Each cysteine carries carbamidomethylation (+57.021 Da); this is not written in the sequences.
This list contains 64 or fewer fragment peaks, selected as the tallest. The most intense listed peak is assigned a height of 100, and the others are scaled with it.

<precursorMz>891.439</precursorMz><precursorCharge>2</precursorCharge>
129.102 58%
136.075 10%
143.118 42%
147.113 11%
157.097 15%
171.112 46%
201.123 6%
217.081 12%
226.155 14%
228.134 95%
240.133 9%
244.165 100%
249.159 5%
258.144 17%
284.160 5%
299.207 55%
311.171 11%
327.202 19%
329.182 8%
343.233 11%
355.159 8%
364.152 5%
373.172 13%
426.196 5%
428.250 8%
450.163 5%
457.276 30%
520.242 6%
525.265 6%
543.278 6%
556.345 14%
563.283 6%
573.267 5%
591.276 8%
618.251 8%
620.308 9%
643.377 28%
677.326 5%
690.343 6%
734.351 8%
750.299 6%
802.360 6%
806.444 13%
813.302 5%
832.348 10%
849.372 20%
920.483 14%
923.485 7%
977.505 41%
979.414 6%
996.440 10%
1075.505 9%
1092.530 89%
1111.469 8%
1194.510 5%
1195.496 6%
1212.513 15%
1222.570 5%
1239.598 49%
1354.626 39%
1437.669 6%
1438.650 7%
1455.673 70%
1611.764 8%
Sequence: AVGVTDFDGNYSVNVPK
Chance of being right: 99%
Also possible: none in contention
Modifications: none; Calculated mass: 1780.8632 Da; Bond coverage: 15 of 16; Protein: Outer membrane protein (PBR_0332, D8DXY3); Protein positions: 55-71; Order not shown by the fragments: A1-V2
Explained peaks:
129.102 58% y1-H2O
136.075 10% imm(Y)
143.118 42% a2
147.113 11% y1
157.097 15% int(VG)
171.112 46% b2
201.123 6% int(VT)
217.081 12% int(TD)
226.155 14% y2-H2O
228.134 95% b3
240.133 9% int(GVT-H2O)
244.165 100% y2
249.159 5% ?
258.144 17% int(GVT)
284.160 5% ?
299.207 55% a4
311.171 11% int(NVP)
327.202 19% b4
329.182 8% ?
343.233 11% y3
355.159 8% ?
364.152 5% int(TDF)
373.172 13% int(GVTD)
426.196 5% ?
428.250 8% b5
450.163 5% int(DGNY)
457.276 30% y4
520.242 6% ?
525.265 6% b6-H2O
543.278 6% b6
556.345 14% y5
563.283 6% ?
573.267 5% ?
591.276 8% ?
618.251 8% ?
620.308 9% y11(2+)
643.377 28% y6
677.326 5% ?
690.343 6% b7
734.351 8% ?
750.299 6% ?
802.360 6% ?
806.444 13% y7
813.302 5% ?
832.348 10% ?
849.372 20% ?
920.483 14% y8
923.485 7% ?
977.505 41% y9
979.414 6% ?
996.440 10% ?
1075.505 9% y10-NH3
1092.530 89% y10
1111.469 8% ?
1194.510 5% ?
1195.496 6% ?
1212.513 15% ?
1222.570 5% y11-NH3
1239.598 49% y11
1354.626 39% y12
1437.669 6% y13-H2O
1438.650 7% y13-NH3
1455.673 70% y13
1611.764 8% y15

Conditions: The sample material stems from Segatella baroniae B14. Conditions of this sample: strain: B14; material: cells; medium: M2-B. The enzyme used for digestion was trypsin. Which instrument and fragmentation? Q Exactive HF and HCD.